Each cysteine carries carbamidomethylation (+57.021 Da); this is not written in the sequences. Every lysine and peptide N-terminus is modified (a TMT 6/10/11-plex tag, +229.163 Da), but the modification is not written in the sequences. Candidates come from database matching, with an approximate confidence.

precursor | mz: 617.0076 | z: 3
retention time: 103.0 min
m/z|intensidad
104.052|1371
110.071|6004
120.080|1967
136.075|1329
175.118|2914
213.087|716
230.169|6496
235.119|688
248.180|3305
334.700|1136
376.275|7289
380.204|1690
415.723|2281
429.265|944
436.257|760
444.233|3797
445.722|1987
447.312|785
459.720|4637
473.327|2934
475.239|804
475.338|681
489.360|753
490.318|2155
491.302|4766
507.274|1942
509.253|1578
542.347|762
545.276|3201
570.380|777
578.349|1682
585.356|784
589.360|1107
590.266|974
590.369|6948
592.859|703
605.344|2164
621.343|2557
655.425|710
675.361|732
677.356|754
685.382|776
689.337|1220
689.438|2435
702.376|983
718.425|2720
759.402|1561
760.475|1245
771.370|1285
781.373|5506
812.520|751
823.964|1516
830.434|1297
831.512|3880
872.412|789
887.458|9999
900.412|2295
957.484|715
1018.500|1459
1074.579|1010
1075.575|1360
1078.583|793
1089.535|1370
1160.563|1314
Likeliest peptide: AQLCGAGMAAVVDK
Certainty: 99%
Elemental formula: C73[13C]8H139N19[15N]2O23S2 | Mass error: +0.4 ppm | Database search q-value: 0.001 | Order not shown by the fragments: A1-Q2
Peaks accounted for:
imm M: 104.052
cleaved tag: 230.169
y1: 376.275
b2: 429.265
y2: 491.302
b3: 542.347
y3: 590.369
y4: 689.438
b4: 702.376
b5: 759.402
y5: 760.475
b6: 830.434
y6: 831.512
b7: 887.458
b8: 1018.500
b9: 1089.535
b10: 1160.563

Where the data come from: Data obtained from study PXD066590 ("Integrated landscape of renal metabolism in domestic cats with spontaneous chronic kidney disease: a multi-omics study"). The sample comes from Felis catus. Experimental condition: material: kidney cortex. Digestion protease: trypsin. Mass spectrometer used: Orbitrap Fusion Lumos.